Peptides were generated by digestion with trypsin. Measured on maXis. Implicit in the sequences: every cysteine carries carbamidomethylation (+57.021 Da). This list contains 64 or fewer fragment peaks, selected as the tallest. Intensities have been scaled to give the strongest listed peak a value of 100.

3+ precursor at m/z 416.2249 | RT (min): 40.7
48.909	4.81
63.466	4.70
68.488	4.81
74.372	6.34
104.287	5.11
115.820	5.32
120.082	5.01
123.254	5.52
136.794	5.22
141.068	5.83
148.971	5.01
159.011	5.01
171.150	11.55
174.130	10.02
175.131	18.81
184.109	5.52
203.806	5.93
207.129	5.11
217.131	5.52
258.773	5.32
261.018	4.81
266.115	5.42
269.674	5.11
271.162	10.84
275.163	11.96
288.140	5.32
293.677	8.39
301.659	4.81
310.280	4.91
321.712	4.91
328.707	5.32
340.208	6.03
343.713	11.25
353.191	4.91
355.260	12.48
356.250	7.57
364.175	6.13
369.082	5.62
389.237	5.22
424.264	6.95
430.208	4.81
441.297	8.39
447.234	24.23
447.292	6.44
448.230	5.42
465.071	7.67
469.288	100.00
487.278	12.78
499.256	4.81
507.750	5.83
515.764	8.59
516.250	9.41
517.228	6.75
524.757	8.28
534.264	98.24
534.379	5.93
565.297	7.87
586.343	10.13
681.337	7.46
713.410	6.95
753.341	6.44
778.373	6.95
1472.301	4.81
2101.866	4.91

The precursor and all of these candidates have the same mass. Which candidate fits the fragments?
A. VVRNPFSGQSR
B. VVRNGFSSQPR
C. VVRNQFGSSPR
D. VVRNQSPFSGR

A; VVRNPFSGQSR.

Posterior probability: 99%
Peak identities:
ion	m/z
immonium F	120.082
a2	171.150
b5-NH3^2	275.163
y4-NH3	430.208
y4	447.234
b4	469.288
y9-H2O^2	515.764
y5-H2O	516.250
y5-NH3	517.228
y9^2	524.757
y5	534.264
y10-H2O^2	565.297
y6	681.337
b6	713.410
y7	778.373